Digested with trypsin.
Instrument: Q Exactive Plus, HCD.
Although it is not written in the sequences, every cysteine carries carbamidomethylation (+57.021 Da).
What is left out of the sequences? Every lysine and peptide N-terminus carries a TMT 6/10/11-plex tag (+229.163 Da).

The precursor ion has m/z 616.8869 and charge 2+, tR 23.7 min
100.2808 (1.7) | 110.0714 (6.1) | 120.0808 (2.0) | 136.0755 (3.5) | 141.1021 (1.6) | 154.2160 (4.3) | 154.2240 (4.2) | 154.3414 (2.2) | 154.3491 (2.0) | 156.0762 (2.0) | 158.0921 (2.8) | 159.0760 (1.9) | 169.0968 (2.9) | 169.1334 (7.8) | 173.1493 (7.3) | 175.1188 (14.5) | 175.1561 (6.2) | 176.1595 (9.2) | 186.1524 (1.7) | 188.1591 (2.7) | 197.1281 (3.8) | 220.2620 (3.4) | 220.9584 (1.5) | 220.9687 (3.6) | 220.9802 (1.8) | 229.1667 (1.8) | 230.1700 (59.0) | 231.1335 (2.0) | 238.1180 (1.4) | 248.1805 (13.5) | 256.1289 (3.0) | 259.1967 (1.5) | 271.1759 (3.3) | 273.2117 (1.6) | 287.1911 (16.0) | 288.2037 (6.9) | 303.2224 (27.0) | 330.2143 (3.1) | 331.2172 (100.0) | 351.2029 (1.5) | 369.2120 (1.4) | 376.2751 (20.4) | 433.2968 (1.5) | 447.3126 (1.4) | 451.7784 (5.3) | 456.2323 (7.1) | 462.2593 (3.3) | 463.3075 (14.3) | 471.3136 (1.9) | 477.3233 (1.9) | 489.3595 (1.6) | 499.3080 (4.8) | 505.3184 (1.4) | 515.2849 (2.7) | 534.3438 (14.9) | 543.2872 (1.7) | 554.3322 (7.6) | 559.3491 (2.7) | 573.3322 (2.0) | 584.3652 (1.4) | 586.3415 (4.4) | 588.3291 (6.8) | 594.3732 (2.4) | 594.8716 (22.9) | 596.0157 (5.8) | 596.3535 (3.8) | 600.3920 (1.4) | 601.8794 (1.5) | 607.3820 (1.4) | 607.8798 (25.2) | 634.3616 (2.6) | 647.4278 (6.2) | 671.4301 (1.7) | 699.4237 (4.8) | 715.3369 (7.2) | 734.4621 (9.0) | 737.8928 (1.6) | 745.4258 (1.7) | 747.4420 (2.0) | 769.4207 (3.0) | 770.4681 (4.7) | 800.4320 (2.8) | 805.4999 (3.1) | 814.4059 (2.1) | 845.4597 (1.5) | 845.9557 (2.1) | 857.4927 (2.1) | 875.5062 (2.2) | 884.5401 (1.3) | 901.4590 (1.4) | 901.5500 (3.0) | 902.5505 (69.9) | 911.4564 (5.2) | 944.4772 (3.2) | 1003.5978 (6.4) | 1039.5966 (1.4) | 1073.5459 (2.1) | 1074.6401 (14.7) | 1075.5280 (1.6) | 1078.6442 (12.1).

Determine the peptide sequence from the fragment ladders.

From precursor m/z 616.8869 and charge 2+, the neutral mass comes to 1231.759 Da.

y-ion ladder, read starting at the C-terminus, from H2O plus a proton (19.018):
y1 376.2751: +357.2573 = K(+229.16)
y2 463.3075: +87.0324 = S
y3 534.3438: +71.0363 = A
y4 647.4278: +113.0840 = L/I
y5 734.4621: +87.0343 = S
y6 805.4999: +71.0378 = A
y7 902.5505: +97.0506 = P
The whole peptide (MH+) lies 330.22 above the last y ion, matching T with the terminal +229.16

b series read N-terminus first; origin at a proton (1.007):
b1 331.2172: +330.2099 = T with the terminal +229.16
b3 499.3080: +168.0908 = a gap that could be A + P
b4 586.3415: +87.0335 = S
b5 699.4237: +113.0822 = L/I
b6 770.4681: +71.0444 = A
b7 857.4927: +87.0246 = S
Difference between MH+ less water and the last b ion: 357.26 = K(+229.16)

The matched sequence, TPASLASK, has a theoretical mass of 1231.754 Da. These steps cannot tell L from I.

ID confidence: confident, 99%
Peak assignments: 141.10 (int. PA-CO); 159.08 (int. AS); 169.10 (int. PA); 230.17 (cleaved tag); 238.12 (int. PAS-H2O); 256.13 (int. PAS); 303.22 (a(1)); 331.22 (b(1)); 369.21 (int. PASL); 376.28 (y(1)); 451.78 (y(7)(2+)); 463.31 (y(2)); 471.31 (a(3)); 499.31 (b(3)); 534.34 (y(3)); 586.34 (b(4)); 607.88 (p-H2O(2+)); 647.43 (y(4)); 671.43 (a(5)); 699.42 (b(5)); 734.46 (y(5)); 770.47 (b(6)); 805.50 (y(6)); 857.49 (b(7)); 884.54 (y(7)-H2O); 902.55 (y(7))